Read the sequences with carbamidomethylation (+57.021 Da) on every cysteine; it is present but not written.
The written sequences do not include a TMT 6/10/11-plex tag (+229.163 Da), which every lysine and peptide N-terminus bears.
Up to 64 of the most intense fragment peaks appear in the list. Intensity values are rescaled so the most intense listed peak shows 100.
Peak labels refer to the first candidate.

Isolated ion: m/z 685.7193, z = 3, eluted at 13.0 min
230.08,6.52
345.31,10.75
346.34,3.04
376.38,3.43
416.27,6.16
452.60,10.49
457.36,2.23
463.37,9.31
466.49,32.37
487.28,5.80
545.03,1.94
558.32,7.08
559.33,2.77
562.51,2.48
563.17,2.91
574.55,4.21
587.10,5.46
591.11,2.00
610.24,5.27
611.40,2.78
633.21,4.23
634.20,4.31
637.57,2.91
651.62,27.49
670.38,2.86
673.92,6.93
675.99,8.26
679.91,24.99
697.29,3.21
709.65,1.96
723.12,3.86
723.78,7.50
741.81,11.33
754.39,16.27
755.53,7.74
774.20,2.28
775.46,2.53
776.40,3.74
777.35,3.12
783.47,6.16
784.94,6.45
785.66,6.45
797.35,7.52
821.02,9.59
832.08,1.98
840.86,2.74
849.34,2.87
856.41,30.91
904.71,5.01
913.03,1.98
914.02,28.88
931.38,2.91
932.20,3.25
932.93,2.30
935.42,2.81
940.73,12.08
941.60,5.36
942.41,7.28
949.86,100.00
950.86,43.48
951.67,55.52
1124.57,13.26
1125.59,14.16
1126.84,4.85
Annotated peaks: 376.38 y1; 463.37 y2; 754.39 y5; 940.73 y7; 1124.57 y9; 741.81 y10^2+; 784.94 y11^2+; 856.41 y13^2+; 345.31 b1; 416.27 b2; 487.28 b3; 574.55 b4; 466.49 b5^2+; 587.10 b8^2+; 651.62 b9^2+; 755.53 y5 isotope; 941.60 y7 isotope
Sequences that fit:
- DAASKPSGEGSFSK: 0.99
Share of listed intensity explained: 32% | Bonds covered: 10 of 13 | Source protein: Insulin receptor substrate 4 (IRS4, O14654) | Residues: 853-866 | Organism: Homo sapiens

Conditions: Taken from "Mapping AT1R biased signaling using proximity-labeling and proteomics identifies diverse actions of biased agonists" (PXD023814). Sample origin: Homo sapiens. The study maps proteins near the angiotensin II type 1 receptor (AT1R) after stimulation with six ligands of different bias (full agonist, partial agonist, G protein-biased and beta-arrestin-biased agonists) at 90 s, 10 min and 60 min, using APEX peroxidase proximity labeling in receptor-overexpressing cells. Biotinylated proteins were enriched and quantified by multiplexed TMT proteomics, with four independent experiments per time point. Experimental condition: material: cells (streptavidin-enriched proximity-labeled proteins); genotype: doxycycline-inducible AT1R-APEX overexpression; extract: biotin-streptavidin enrichment; method: TMT multiplexed labeling, Orbitrap. The protease used was trypsin. The data were collected using CID fragmentation. MS2 resolution: low (0.5 m/z tolerance).